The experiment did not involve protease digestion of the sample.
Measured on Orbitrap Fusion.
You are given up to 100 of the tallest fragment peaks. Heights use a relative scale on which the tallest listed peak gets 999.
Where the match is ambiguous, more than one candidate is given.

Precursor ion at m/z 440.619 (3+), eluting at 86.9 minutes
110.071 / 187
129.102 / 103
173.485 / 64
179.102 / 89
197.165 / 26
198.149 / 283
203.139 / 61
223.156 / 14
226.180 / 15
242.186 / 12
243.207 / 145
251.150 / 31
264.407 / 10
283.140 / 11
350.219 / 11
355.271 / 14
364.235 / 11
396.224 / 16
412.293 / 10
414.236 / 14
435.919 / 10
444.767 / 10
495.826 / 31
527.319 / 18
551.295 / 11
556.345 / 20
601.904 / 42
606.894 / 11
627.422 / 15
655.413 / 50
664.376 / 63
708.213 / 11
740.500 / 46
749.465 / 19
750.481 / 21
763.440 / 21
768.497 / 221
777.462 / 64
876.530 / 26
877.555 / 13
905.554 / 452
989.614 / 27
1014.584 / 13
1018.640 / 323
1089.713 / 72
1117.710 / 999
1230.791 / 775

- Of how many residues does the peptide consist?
  Length: 13 residues.

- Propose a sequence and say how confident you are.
  * KILGGSVLHLVLA - 0.99

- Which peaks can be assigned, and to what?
  203.139: y2
242.186: b2
355.271: b3
412.293: b4
556.345: b6
655.413: b7
768.497: b8
905.554: b9
1018.640: b10
1117.710: b11
1230.791: b12
750.481: b8-18
444.767: b9-17^2
606.894: b12-18^2
627.422: a7
740.500: a8
877.555: a9
1089.713: a11
223.156: internal LH-28
251.150: internal LH
350.219: internal VLH
364.235: internal LHL
110.071: imm(H)

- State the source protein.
  Ubiquitin-like protein NEDD8 (NEDD8, Q15843), residues 60 to 72.

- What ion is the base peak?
  m/z 1117.710 is assigned as b11, that is, the first 11 residues (KILGGSVLHLV), charge 1+.